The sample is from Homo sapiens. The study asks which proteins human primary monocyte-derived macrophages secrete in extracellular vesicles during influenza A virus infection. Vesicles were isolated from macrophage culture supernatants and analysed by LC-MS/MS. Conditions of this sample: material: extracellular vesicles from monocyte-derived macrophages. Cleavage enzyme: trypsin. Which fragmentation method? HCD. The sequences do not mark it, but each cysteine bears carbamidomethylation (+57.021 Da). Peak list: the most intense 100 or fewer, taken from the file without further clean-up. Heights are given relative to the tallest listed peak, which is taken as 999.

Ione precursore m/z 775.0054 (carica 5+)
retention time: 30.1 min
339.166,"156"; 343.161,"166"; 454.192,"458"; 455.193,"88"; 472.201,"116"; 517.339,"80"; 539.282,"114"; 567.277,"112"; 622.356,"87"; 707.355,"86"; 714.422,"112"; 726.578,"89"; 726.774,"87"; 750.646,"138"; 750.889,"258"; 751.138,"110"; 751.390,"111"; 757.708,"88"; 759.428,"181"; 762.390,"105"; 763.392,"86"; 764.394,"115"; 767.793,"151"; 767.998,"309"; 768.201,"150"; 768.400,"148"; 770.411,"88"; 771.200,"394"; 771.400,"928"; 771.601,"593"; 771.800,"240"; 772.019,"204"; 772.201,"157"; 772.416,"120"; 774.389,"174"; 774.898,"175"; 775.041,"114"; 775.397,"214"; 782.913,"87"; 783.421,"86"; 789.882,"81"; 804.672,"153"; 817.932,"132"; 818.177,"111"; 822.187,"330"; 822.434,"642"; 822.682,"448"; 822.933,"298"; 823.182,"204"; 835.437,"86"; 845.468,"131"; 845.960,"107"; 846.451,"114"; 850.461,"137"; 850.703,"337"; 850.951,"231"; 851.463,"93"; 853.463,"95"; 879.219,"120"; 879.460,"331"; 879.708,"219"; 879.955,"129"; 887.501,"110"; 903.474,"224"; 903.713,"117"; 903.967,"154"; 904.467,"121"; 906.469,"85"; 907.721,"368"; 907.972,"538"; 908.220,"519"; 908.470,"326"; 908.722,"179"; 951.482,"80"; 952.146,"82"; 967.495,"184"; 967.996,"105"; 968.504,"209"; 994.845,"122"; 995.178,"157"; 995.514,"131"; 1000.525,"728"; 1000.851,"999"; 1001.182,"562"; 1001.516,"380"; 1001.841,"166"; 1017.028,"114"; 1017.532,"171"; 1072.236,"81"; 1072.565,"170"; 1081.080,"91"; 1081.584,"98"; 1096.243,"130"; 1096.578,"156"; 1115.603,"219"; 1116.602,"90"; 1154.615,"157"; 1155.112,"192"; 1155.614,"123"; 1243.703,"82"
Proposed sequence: ELNDIASKPSQEHIFKVEDFDALKDIQNQLKEK isolated at M+1
Certainty: 90%
Alternative assignments: none found
Chemical formula: C171H273N45O57
Theoretical neutral mass: 3868.9847 Da
Share of listed intensity explained: 34%
Bond coverage: 16 of 32
Species: Homo sapiens
Neutral mass: 3869.991 Da (M+1 peak)
What each peak is: 339.166 b3-18, 343.161 int LND, 454.192 b4-18, 455.193 b4-18 iso1, 472.201 b4, 517.339 y4, 567.277 b5-18, 622.356 y10^2, 714.422 y12^2, 759.428 y6, 771.200 precursor-18^5, 771.400 precursor-17^5, 771.601 precursor-17^5 iso1, 771.800 precursor-17^5 iso2, 845.468 y14^2, 853.463 y21^3, 887.501 y7, 951.482 b9-17, 967.495 y16^2, 967.996 y16^2 iso1, 968.504 b9, 1000.525 y25^3, 1017.028 y17^2, 1017.532 y17^2 iso1, 1072.236 y27^3, 1072.565 y27^3 iso1, 1081.080 y18^2, 1081.584 y18^2 iso1, 1115.603 y9, 1116.602 y9 iso1, 1154.615 y19^2, 1155.112 y19^2 iso1, 1155.614 y19^2 iso2, 1243.703 y10